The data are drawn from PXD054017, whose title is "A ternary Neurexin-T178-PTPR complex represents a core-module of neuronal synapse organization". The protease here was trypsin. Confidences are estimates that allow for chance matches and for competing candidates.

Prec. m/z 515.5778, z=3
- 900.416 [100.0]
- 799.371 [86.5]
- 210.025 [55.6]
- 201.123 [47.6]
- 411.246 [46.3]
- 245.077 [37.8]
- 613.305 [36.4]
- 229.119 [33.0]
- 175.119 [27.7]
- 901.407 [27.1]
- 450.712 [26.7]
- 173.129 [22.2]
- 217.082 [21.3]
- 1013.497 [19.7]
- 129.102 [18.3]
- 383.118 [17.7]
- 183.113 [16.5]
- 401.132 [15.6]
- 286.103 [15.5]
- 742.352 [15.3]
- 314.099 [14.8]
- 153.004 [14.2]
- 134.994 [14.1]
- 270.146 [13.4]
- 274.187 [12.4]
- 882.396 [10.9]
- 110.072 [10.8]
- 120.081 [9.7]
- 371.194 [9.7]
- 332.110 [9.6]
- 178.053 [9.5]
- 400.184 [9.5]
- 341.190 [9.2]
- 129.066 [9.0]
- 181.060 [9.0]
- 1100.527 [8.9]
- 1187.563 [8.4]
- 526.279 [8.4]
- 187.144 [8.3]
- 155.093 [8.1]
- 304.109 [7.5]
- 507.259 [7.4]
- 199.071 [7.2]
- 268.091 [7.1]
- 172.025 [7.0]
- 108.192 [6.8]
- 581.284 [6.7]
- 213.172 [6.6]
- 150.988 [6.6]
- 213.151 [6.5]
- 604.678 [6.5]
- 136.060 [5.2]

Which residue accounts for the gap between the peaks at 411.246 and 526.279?
For a gap of 115.033, the match is aspartate (D), with residue mass 115.027.

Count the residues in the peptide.
Residue count: 14.

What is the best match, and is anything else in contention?
IDESSLTGESDHVR 0.99

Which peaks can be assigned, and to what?
175.119 → y1
274.187 → y2
411.246 → y3
526.279 → y4
613.305 → y5
742.352 → y6
799.371 → y7
400.184 → y7 2+
900.416 → y8
450.712 → y8 2+
1013.497 → y9
507.259 → y9 2+
1100.527 → y10
1187.563 → y11
229.119 → b2
882.396 → y8-H2O
201.123 → a2
199.071 → internal ES-H2O
217.082 → internal ES
245.077 → internal DE
314.099 → internal DES-H2O
332.110 → internal DES
110.072 → imm(H)